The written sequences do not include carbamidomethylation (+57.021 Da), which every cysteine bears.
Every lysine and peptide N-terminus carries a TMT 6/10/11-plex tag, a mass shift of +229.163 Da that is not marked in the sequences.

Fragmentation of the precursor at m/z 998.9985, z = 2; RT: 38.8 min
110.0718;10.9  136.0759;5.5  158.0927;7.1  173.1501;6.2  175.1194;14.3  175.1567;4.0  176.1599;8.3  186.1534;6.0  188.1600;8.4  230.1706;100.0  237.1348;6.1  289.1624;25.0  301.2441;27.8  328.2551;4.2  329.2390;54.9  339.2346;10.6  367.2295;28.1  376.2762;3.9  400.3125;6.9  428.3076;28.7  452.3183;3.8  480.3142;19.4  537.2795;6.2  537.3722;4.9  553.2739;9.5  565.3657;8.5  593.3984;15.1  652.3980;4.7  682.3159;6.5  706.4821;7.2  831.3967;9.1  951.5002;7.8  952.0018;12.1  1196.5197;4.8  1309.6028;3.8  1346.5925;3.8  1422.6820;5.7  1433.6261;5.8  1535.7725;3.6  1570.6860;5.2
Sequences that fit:
1) VVHSYEELEENYTR (confidence 99%)
Calculated mass: 1995.9741 Da
Precursor error: +4.2 ppm
Bond coverage: 8 of 13
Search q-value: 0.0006
Precursor neutral mass: 1995.982 Da
Order not shown by the fragments: Y5-E7, L8-E9, N11-T13
Explained peaks: 110.07 -> Imm-H; 136.08 -> Imm-Y; 158.09 -> y1-NH3; 175.12 -> y1; 230.17 -> cleaved tag; 301.24 -> a1; 329.24 -> b1; 400.31 -> a2; 428.31 -> b2; 537.28 -> b7++; 537.37 -> a3; 553.27 -> y4; 565.37 -> b3; 652.40 -> b4; 682.32 -> y5

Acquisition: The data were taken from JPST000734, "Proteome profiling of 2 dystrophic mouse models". Sample species: Mus musculus. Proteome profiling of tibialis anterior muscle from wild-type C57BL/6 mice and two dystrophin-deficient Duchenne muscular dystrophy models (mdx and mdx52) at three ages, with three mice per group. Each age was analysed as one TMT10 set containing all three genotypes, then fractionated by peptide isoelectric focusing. Digestion: trypsin. The spectra come from Q Exactive, and fragmentation was by HCD.